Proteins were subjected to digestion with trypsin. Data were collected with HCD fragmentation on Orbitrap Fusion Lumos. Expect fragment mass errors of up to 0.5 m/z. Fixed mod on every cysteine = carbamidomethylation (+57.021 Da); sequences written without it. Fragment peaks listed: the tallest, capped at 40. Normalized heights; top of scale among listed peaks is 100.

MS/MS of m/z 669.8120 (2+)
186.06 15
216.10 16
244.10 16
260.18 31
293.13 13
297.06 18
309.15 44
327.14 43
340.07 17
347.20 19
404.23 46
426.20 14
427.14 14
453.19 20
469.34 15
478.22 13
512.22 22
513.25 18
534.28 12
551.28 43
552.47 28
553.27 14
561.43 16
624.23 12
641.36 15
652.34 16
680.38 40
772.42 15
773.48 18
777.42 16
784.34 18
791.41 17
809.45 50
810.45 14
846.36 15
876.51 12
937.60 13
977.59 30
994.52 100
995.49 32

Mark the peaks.
- y2, 260.18
- y3, 347.20
- y4, 404.23
- y5, 551.28
- y6, 680.38
- y7, 809.45
- y8, 937.60
- y8++, 469.34
- y9, 994.52
- y5-NH3, 534.28
- y7-H2O, 791.41
- b3-H2O, 327.14
- b5-H2O, 512.22
- y7 isotope, 810.45
- y9 isotope, 995.49

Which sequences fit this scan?
- ESQGQEEFGSKL | secure, 99%